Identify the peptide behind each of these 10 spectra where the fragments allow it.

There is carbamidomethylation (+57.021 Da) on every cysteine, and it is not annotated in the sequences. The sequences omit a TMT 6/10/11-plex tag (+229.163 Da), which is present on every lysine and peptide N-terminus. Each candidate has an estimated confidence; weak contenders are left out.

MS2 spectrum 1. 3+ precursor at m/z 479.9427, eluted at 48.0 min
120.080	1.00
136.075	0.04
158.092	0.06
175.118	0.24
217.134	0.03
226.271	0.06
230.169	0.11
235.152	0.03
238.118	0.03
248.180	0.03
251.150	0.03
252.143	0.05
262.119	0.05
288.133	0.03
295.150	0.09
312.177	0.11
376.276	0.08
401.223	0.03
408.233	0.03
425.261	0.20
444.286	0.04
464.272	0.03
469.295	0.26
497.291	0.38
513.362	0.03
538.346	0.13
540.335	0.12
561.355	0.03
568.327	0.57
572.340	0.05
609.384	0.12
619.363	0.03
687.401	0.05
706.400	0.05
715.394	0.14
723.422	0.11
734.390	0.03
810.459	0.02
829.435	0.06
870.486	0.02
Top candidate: D(-18.01)GLAFNALIHR
Probability: 0.85
Fragment assignments: 120.08 imm(F) | 158.09 y1-NH3 | 175.12 y1 | 230.17 intact tag | 251.15 internal IH | 262.12 internal FN | 295.15 y2-NH3 | 312.18 y2 | 408.23 y3-NH3 | 425.26 y3 | 469.30 a3 | 497.29 b3 | 538.35 y4 | 540.34 a4 | 568.33 b4 | 609.38 y5 | 687.40 a5 | 706.40 y6-NH3 | 715.39 b5 | 723.42 y6 | 829.44 b6 | 870.49 y7

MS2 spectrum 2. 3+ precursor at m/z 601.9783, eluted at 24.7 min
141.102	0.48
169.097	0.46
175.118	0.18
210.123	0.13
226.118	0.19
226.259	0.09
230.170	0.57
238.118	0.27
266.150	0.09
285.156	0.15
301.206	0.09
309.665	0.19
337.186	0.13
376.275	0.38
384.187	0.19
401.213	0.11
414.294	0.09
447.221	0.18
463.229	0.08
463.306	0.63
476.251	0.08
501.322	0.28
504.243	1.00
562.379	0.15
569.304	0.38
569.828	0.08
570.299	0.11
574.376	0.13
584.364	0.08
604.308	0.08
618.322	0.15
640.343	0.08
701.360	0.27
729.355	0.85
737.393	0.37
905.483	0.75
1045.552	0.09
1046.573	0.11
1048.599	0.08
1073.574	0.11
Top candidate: GCGPQPAPAPAPAPER as its M+2 isotope
Probability: 0.99
Fragment assignments: 141.10 internal PA-CO | 169.10 internal PA | 175.12 y1 | 226.12 internal PQ | 230.17 intact tag | 266.15 internal PAP | 285.16 y5 2+ | 337.19 internal PAPA | 384.19 y3-NH3 | 401.21 y3 | 447.22 b2 | 476.25 a3 | 504.24 b3 | 569.30 y5 | 640.34 y6 | 701.36 a5 | 729.36 b5 | 737.39 y7 | 905.48 y9 | 1073.57 y11

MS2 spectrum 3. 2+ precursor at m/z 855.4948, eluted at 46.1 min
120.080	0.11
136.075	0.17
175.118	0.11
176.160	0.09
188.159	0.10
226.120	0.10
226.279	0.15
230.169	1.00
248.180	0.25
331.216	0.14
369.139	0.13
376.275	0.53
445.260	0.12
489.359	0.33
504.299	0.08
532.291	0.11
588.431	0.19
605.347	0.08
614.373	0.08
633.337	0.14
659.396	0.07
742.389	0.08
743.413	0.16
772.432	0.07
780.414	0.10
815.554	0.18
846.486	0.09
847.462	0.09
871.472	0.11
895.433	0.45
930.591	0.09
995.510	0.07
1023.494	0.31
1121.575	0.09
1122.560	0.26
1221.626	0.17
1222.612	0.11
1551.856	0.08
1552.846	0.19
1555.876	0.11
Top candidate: TNSTFN(+0.98)QVVLK
Probability: 0.99
Fragment assignments: 120.08 imm(F) | 230.17 intact tag | 331.22 b1 | 376.28 y1 | 445.26 b2 | 489.36 y2 | 504.30 a3 | 532.29 b3 | 588.43 y3 | 605.35 a4 | 633.34 b4 | 780.41 b5 | 815.55 y5 | 846.49 parent-H2O 2+ | 895.43 b6 | 1023.49 b7 | 1122.56 b8 | 1221.63 b9

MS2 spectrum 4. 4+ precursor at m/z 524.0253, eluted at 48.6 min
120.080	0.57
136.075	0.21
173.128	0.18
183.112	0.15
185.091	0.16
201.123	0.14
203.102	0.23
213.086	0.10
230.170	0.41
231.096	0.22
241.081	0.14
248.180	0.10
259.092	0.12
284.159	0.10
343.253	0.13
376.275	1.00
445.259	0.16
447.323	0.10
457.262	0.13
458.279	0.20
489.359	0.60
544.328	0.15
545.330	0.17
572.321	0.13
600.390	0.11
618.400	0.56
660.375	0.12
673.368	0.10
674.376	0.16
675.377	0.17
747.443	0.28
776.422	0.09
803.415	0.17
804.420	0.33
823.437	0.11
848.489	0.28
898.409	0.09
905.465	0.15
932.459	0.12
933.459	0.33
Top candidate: IDNDGD(-18.01)GFVTTEELK
Probability: 0.35
Close rivals: IDND(-18.01)GDGFVTTEELK, 0.35; IDNDGDGFVT(-18.01)TEELK, 0.15
Fragment assignments under the best match: 120.08 imm(F) | 173.13 internal VT-CO | 183.11 internal VT-H2O | 185.09 internal TT-H2O | 201.12 internal VT | 203.10 internal TT | 213.09 internal TE-H2O | 230.17 intact tag | 231.10 internal TE | 241.08 internal EE-H2O | 259.09 internal EE | 343.25 b1 | 376.28 y1 | 458.28 b2 | 489.36 y2 | 544.33 a3 | 572.32 b3 | 600.39 y3-H2O | 618.40 y3 | 747.44 y4 | 848.49 y5 | 898.41 b7

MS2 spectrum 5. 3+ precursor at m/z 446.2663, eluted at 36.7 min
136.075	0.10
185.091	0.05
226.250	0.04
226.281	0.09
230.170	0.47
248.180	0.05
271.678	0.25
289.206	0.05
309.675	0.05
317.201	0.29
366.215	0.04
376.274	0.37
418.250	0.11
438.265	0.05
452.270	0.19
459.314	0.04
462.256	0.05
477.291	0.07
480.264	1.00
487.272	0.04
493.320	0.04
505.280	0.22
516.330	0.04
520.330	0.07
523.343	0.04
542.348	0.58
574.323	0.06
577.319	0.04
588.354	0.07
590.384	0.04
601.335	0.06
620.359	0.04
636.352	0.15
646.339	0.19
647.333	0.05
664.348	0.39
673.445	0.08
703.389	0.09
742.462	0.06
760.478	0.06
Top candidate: SYPSLTT(-18.01)K
Probability: 0.60
Close rivals: SYPSLT(-18.01)TK, 0.30
Fragment assignments under the best match: 136.08 imm(Y) | 185.09 internal PS | 230.17 intact tag | 271.68 y3-H2O 2+ | 289.21 a1 | 317.20 b1 | 376.27 y1 | 452.27 a2 | 459.31 y2 | 462.26 b2-H2O | 480.26 b2 | 542.35 y3-H2O | 577.32 b3 | 636.35 a4 | 646.34 b4-H2O | 664.35 b4 | 673.45 y4 | 742.46 y5-H2O | 760.48 y5

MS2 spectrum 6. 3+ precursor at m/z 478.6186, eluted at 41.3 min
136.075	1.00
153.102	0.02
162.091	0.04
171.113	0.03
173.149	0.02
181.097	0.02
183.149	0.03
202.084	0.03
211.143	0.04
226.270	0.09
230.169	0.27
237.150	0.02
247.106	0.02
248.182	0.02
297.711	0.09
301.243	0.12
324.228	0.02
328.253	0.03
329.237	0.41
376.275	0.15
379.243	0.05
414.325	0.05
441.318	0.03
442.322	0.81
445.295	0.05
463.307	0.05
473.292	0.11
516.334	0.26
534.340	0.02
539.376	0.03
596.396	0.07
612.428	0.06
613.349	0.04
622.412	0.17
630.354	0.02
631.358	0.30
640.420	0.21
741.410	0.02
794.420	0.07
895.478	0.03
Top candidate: unassigned

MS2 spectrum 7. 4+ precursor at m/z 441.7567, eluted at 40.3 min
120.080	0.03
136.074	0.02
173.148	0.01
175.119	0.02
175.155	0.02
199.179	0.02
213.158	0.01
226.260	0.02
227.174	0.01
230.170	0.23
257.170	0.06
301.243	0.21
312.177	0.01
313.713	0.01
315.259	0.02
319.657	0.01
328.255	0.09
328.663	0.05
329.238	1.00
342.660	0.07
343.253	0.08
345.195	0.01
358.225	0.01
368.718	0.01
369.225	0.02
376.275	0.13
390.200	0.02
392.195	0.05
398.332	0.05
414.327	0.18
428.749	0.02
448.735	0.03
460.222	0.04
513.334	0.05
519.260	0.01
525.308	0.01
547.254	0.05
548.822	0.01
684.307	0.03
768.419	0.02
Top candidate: N(+0.98)DSHVLIELHK
Probability: 0.99
Fragment assignments: 230.17 intact tag | 257.17 y2 2+ | 313.71 y3 2+ | 342.66 b4 2+ | 345.20 b1 | 369.23 y4-H2O 2+ | 376.28 y1 | 392.20 b5 2+ | 448.74 b6 2+ | 460.22 b2 | 513.33 y2 | 519.26 a3 | 547.25 b3 | 684.31 b4

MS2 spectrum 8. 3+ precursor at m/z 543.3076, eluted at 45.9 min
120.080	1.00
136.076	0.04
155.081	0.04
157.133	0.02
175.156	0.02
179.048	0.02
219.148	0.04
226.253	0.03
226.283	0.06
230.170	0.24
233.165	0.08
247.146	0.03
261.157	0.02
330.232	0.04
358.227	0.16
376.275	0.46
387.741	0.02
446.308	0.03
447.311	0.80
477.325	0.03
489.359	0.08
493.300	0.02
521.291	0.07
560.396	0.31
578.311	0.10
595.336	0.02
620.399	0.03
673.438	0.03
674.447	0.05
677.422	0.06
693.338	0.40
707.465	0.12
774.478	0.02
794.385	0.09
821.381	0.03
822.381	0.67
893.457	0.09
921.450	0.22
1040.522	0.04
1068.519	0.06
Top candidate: QYGN(+0.98)EVFLAK
Probability: 0.99
Fragment assignments: 120.08 imm(F) | 136.08 imm(Y) | 219.15 internal VF-CO | 230.17 intact tag | 233.17 internal FL-CO | 247.15 internal VF | 261.16 internal FL | 330.23 a1 | 358.23 b1 | 376.28 y1 | 447.31 y2 | 493.30 a2 | 521.29 b2 | 560.40 y3 | 578.31 b3 | 693.34 b4 | 707.47 y4 | 794.39 a5 | 822.38 b5 | 893.46 a6 | 921.45 b6 | 1040.52 a7 | 1068.52 b7

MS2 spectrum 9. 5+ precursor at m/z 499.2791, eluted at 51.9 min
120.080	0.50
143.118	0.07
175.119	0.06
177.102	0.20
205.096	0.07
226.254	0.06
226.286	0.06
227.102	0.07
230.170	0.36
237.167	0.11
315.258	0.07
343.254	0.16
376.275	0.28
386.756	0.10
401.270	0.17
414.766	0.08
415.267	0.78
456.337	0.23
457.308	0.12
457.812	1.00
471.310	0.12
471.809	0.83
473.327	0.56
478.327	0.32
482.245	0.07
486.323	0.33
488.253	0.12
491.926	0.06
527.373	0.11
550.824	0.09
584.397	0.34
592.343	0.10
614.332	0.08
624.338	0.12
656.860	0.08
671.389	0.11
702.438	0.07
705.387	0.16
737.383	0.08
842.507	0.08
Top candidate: ILAGLGFDPEM(+15.99)QNRPTQK as its M+3 isotope
Probability: 0.98
Fragment assignments: 120.08 imm(F) | 230.17 intact tag | 315.26 a1 | 343.25 b1 | 376.28 y1 | 456.34 b2 | 486.32 y2-H2O | 491.93 y10 3+ | 527.37 b3 | 550.82 y7 2+ | 584.40 b4 | 592.34 y8-CH4SO 2+ | 624.34 y8 2+ | 702.44 y4 | 705.39 y10-CH4SO 2+ | 737.38 y10 2+

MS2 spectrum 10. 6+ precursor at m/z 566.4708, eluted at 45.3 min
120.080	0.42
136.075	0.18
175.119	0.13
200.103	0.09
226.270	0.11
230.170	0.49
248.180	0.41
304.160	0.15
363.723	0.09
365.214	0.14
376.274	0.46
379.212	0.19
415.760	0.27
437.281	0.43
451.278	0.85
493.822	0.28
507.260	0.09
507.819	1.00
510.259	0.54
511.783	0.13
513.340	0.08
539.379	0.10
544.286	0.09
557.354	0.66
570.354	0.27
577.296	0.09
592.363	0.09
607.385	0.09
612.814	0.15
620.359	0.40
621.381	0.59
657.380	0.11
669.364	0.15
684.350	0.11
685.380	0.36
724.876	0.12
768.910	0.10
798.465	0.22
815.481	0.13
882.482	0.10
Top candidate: KENALVQMADGNQAQLAMSHLN(+0.98)GHK
Probability: 0.98
Fragment assignments: 200.10 internal QA | 230.17 intact tag | 376.27 y1 | 415.76 b3 2+ | 451.28 b4 2+ | 507.82 b5 2+ | 511.78 y7 2+ | 557.35 b6 2+ | 570.35 y3 | 577.30 y8 2+ | 612.81 y9 2+ | 621.38 b7 2+ | 669.36 y10 2+ | 685.38 y4 | 724.88 y11-NH3 2+ | 768.91 y12 2+ | 798.47 y5

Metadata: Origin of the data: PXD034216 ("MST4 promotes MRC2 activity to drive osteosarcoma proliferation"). The specimen is from Homo sapiens. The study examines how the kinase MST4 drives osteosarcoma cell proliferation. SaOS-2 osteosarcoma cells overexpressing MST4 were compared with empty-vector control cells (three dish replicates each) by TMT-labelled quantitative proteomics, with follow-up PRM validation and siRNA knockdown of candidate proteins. The sample: strain: SaOS-2; material: osteosarcoma cells; tmt mix: MST4 overexpression and empty vector control, three replicates each. The protease here was trypsin. These are HCD spectra acquired on Orbitrap Fusion.